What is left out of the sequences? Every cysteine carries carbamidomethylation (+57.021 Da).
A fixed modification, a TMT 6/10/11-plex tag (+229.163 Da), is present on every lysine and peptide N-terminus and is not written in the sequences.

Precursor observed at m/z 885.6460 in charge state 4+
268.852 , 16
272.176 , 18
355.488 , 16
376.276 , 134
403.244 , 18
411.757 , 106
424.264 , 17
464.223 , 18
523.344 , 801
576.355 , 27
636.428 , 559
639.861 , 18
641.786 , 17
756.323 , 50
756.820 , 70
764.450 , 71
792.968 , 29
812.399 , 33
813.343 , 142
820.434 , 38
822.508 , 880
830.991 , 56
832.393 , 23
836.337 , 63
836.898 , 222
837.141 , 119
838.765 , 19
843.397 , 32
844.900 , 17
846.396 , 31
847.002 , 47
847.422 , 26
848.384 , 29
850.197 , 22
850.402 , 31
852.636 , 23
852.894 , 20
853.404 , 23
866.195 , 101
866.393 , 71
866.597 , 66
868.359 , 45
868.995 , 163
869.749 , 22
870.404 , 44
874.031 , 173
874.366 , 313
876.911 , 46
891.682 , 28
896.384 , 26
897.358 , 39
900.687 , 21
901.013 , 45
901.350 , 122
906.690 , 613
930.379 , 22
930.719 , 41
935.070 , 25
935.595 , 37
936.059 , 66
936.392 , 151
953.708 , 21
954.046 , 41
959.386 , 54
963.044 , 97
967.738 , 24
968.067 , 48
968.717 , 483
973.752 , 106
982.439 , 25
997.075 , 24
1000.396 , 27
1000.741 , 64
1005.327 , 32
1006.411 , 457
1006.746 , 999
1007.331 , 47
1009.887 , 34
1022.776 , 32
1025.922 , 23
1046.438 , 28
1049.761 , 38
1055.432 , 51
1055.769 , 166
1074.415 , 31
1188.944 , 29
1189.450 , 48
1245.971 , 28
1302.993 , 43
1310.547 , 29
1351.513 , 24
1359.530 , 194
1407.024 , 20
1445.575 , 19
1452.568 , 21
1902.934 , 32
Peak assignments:
1006.75  b22+++ isotope
822.51  y4
523.34  y2
906.69  b20+++
636.43  y3
968.72  b21+++
1006.41  b22+++
1359.53  b20++
1055.77  b23+++ isotope
869.00  b19+++
813.34  b11++
376.28  y1
411.76  y4++
756.82  b10++ isotope
1055.43  b23+++
756.32  b10++
1189.45  b17++ isotope
1302.99  b19++
935.60  y5
1009.89  b14++
1074.42  b15++
792.97  b17+++
1310.55  b20-H3PO4++
1188.94  b17++
1245.97  b18++
896.38  y19+++
982.44  b6
853.40  b5
1452.57  b21++
403.24  y4-NH3++
639.86  y8++
641.79  b8++
What it could be:
#1 NEHENEYHNDNPS(ph)EENDNNIWIFK [99%]
Formula: C144[13C]8H218N39[15N]2O55P; Theoretical neutral mass: 3538.5469 Da; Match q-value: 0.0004; Neutral mass: 3538.555 Da; Order not shown by the fragments: N1-N5, Y7-H8, N9-D10, P12-E14

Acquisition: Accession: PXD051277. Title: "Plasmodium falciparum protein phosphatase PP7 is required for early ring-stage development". Sample from Plasmodium falciparum 3D7. The protease used was trypsin. Note that the data were acquired on Orbitrap Eclipse with CID fragmentation.